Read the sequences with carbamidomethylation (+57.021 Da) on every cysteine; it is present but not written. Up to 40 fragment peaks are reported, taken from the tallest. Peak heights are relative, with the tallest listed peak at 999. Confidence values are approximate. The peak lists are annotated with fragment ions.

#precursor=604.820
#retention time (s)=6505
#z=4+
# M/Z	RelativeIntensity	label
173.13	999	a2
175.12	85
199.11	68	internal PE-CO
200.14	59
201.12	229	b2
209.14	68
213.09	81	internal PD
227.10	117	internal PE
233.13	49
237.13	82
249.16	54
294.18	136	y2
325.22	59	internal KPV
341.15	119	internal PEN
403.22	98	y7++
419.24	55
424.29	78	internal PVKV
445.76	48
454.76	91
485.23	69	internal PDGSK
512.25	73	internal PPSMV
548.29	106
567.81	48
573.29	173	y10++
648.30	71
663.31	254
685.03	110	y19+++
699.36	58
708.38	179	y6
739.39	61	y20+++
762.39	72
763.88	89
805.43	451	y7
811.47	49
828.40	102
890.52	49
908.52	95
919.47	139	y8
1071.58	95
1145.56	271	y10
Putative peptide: SLYPDGSKPVKVPENPPSMVFK
Probability: 0.90
Alternative assignments: none
Modifications: none
Chemical formula: C111H174N26O32S
Monoisotopic mass: 2415.2508 Da
Explained intensity: 68%
Bonds covered: 7 of 21
Taxon: Homo sapiens
Order taken from the database: S1-L2, P4-V12, P13-E14, P17-V20, F21-K22

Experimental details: Organism(s): Homo sapiens. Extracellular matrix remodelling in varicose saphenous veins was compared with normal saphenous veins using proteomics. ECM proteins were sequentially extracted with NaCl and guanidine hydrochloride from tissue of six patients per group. Conditions of this sample: material: saphenous vein tissue; clinical group: varicose vein; extract: 0.5 M NaCl extract. MS2 fragmentation method: HCD.